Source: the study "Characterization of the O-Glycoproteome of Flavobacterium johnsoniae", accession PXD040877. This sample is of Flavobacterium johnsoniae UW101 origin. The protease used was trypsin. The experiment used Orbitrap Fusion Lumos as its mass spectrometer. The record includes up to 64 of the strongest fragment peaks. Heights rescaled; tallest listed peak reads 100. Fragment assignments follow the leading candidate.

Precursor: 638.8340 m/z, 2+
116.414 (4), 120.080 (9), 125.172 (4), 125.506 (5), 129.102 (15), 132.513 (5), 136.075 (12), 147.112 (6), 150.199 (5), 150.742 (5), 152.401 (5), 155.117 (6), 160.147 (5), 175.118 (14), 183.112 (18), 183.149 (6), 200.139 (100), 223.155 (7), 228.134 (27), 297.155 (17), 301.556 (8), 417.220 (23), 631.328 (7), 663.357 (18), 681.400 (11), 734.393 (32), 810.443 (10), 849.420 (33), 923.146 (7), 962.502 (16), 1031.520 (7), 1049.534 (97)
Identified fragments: {"y1": 175.118, "y4": 417.220, "y6": 663.357, "y7": 734.393, "y8": 849.420, "y9": 962.502, "y10": 1049.534, "b2": 228.134, "y10-H2O": 1031.520, "b3-H2O": 297.155, "a2": 200.139, "F immonium": 120.080}
Top hit: NISLDAFVGANR
Estimated probability: 99%
PTMs: none | Calculated monoisotopic mass: 1275.6571 Da | Intensity explained: 72% | Protein: SusC-like TonB-dependent receptor (Fjoh_2711, A5FGE4) | Taxon: Flavobacterium johnsoniae | Residues whose order the peaks leave open: N1-I2, F7-V8, G9-N11